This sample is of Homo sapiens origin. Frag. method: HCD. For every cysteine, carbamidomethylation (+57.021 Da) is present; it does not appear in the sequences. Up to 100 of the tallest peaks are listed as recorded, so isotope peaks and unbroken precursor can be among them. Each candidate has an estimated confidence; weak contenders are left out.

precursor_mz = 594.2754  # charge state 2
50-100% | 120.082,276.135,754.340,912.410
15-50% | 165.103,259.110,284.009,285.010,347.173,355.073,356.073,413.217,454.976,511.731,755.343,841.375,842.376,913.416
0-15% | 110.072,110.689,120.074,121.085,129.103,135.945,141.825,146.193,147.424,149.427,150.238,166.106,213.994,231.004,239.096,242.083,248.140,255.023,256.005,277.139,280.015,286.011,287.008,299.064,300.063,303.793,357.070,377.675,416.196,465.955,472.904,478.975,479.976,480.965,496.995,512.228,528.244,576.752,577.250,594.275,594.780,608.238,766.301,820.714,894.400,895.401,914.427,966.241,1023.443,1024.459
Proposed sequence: FQASPEDHEK
Posterior probability: 99%
Chemical formula: C51H74N14O19; Calculated monoisotopic mass: 1186.5255 Da; Mass error: +9.1 ppm; Share of listed intensity explained: 65%; Protein match: Large ribosomal subunit protein uL30m (MRPL30, Q8TCC3); Precursor neutral mass: 1186.536 Da
Labelled peaks: 912.410 -> y8; 120.082 -> Imm-F; 276.135 -> b2; 754.340 -> y6; 913.416 -> y8 iso1; 841.375 -> y7; 755.343 -> y6 iso1; 842.376 -> y7 iso1; 259.110 -> b2-NH3; 347.173 -> b3; 511.731 -> y9-H2O^2+; 413.217 -> y3; 512.228 -> y9-H2O^2+ iso1; 894.400 -> y8-H2O; 121.085 -> Imm-F iso1; 594.275 -> precursor^2+; 277.139 -> b2 iso1; 914.427 -> y8 iso2; 1023.443 -> y9-NH3; 895.401 -> y8-H2O iso1; 528.244 -> y4; 110.072 -> Imm-H; 377.675 -> y6^2+; 608.238 -> internal PEDHE; 248.140 -> a2; 416.196 -> b4-H2O; 594.780 -> precursor^2+ iso1; 129.103 -> y1-H2O